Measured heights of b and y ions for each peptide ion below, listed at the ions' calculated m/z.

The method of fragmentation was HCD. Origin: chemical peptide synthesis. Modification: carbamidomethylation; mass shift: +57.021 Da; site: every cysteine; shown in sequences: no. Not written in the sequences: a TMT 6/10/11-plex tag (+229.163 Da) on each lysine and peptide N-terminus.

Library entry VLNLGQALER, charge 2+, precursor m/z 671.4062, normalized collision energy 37
175.1190 : 100% <y1>
304.1616 : 8% <y2>
329.2386 : 85% <b1>
417.2456 : 6% <y3>
442.3227 : 35% <b2>
488.2827 : 11% <y4>
556.3656 : 68% <b3>
616.3413 : 5% <y5>
669.4497 : 39% <b4>
673.3628 : 31% <y6>
726.4711 : 35% <b5>
786.4468 : 22% <y7>
854.5297 : 45% <b6>
900.4897 : 42% <y8>
925.5668 : 51% <b7>
1013.5738 : 88% <y9>
1038.6509 : 16% <b8>
1167.6935 : 25% <b9>

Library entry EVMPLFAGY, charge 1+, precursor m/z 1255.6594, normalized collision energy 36
182.0812 : 2% <y1>
239.1026 : 3% <y2>
310.1397 : 1% <y3>
359.2128 : 87% <b1>
457.2082 : 1% <y4>
458.2812 : 100% <b2>
589.3217 : 78% <b3>
667.3450 : 2% <y6>
686.3745 : 16% <b4>
799.4586 : 18% <b5>
946.5269 : 6% <b6>
1017.5640 : 2% <b7>

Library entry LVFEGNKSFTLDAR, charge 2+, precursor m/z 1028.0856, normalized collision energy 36
175.1190 : 15% <y1>
246.1561 : 100% <y2>
343.2543 : 33% <b1>
361.1830 : 6% <y3>
442.3227 : 24% <b2>
474.2671 : 2% <y4>
575.3148 : 3% <y5>
583.8402 : 1% <y8 2+>
589.3911 : 9% <b3>
623.8817 : 2% <b7 2+>
640.8616 : 1% <y9 2+>
667.3976 : 2% <b8 2+>
669.3724 : 8% <y10 2+>
718.4337 : 12% <b4>
722.3832 : 3% <y6>
733.8937 : 1% <y11 2+>
740.9318 : 2% <b9 2+>
775.4551 : 3% <b5>
791.4557 : 5% <b10 2+>
807.4279 : 3% <y12 2+>
809.4152 : 5% <y7>
847.9977 : 2% <b11 2+>
856.9621 : 6% <y13 2+>
889.4981 : 3% <b6>
905.5112 : 15% <b12 2+>
941.0297 : 5% <b13 2+>
1166.6731 : 2% <y8>
1246.7560 : 4% <b7>
1280.7161 : 2% <y9>
1333.7880 : 4% <b8>
1337.7374 : 13% <y10>
1466.7800 : 6% <y11>
1480.8564 : 2% <b9>
1613.8485 : 10% <y12>
1694.9882 : 2% <b11>
1712.9169 : 8% <y13>
1810.0151 : 16% <b12>
1881.0522 : 3% <b13>

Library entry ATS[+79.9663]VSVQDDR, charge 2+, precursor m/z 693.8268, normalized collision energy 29
175.1190 : 49% <y1>
290.1459 : 100% <y2>
301.2073 : 13% <b1>
402.2550 : 8% <b2>
405.1729 : 5% <y3>
533.2314 : 11% <y4>
569.2534 : 2% <b3>
632.2998 : 7% <y5>
668.3218 : 2% <b4>
719.3318 : 16% <y6>
755.3538 : 2% <b5>
818.4003 : 18% <y7>
854.4222 : 2% <b6>
1086.4463 : 1% <y9>
1097.5077 : 17% <b8>
1212.5347 : 7% <b9>

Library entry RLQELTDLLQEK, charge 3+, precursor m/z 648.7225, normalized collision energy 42
193.6393 : 3% <b1 2+>
376.2757 : 31% <y1>
378.7319 : 14% <b4 2+>
435.2740 : 8% <b5 2+>
485.7978 : 5% <b6 2+>
505.3183 : 24% <y2>
543.3113 : 100% <b7 2+>
599.8533 : 12% <b8 2+>
633.3769 : 28% <y3>
746.4610 : 12% <y4>
756.4565 : 4% <b4>
1085.6152 : 23% <b7>